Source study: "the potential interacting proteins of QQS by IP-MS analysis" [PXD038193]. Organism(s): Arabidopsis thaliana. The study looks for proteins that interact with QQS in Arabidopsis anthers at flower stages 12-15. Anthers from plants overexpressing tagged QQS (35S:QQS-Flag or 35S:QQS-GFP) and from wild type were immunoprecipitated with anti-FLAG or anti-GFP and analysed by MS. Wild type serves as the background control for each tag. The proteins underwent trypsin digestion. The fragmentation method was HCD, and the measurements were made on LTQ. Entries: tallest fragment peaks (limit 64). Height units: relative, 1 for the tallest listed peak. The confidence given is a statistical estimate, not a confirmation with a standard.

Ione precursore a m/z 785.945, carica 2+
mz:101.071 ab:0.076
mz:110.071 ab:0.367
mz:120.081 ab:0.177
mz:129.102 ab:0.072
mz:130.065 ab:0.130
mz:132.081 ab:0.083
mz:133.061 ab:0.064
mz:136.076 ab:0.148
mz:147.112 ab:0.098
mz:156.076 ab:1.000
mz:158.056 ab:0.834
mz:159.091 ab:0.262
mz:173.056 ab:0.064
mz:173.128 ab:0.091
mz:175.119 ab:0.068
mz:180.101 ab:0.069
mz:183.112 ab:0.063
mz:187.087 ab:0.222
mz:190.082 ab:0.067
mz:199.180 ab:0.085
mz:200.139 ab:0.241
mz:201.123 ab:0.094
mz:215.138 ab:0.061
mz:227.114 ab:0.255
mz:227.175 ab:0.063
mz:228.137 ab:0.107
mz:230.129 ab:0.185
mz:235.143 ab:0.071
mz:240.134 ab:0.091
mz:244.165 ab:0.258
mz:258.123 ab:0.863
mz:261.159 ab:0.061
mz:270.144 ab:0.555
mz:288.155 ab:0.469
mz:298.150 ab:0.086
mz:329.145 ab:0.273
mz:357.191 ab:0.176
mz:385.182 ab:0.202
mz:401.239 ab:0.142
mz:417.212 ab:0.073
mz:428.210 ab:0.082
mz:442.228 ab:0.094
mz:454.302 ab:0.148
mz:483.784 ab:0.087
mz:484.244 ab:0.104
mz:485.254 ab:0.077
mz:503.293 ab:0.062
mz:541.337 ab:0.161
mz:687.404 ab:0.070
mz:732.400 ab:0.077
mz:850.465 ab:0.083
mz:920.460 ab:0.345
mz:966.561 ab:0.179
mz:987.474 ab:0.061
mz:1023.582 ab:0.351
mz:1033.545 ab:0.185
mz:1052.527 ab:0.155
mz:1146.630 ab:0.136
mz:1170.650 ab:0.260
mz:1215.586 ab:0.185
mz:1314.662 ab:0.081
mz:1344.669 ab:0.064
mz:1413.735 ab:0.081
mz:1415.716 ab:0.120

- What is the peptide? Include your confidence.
  SSIIFGPQTVSPLPK
Probability correct: 0.99
Not ruled out: none

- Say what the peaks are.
  147.112  y1
244.165  y2
454.302  y4
541.337  y5
966.561  y9
483.784  y9(2+)
1023.582  y10
1170.650  y11
288.155  b3
401.239  b4
129.102  y1-H2O
503.293  y10-H2O(2+)
270.144  b3-H2O
101.071  Q immonium
120.081  F immonium
Likely interfering peptide: AWVYSDYGGVDVLK, charge 2, m/z 786.39; its peaks: b2 258.123, b3 357.191, y7 687.404, y8 850.465, y10 1052.527, y11 1215.586, y12 1314.662